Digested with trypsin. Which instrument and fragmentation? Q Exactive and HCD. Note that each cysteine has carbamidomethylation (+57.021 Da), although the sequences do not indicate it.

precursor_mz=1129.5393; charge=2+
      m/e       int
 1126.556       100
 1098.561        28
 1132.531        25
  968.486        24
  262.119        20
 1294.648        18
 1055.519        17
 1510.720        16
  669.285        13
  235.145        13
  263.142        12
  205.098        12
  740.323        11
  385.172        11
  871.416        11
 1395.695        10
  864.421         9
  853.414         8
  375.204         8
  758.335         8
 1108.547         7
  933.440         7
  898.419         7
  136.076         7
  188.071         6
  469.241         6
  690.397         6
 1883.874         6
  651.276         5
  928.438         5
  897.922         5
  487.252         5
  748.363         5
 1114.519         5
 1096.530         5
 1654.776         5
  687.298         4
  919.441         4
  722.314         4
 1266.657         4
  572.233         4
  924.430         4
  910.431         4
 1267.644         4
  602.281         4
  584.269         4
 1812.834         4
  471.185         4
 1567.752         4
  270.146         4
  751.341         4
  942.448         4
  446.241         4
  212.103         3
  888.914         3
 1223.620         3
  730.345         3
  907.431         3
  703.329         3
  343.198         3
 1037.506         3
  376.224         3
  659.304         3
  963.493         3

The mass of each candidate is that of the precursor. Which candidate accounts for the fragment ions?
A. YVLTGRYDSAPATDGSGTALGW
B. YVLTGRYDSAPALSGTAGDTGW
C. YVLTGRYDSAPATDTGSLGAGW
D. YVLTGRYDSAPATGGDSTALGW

Answer: A (YVLTGRYDSAPATDGSGTALGW). Series b and y, matched ions: 21 for A, 11 for B, 14 for C and 17 for D.

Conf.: 99%
Matched peaks: immonium Y (136.08) | y1 (205.10) | a2 (235.15) | y2 (262.12) | b2 (263.14) | int(PAT) (270.15) | int(GTAL) (343.20) | y3 (375.20) | b3 (376.22) | int(PATD) (385.17) | y4 (446.24) | b6 (690.40) | y8 (748.36) | b18-H2O++ (897.92) | b18-NH3++ (898.42) | b19-H2O++ (933.44) | b19++ (942.45) | b8 (968.49) | b9-H2O (1037.51) | b9 (1055.52) | a10 (1098.56) | b10-H2O (1108.55) | y12-H2O (1114.52) | b10 (1126.56) | y12 (1132.53) | b11 (1223.62) | a12 (1266.66) | b12 (1294.65) | b13 (1395.70) | b14 (1510.72) | b15 (1567.75) | b16 (1654.78) | b18 (1812.83) | b19 (1883.87)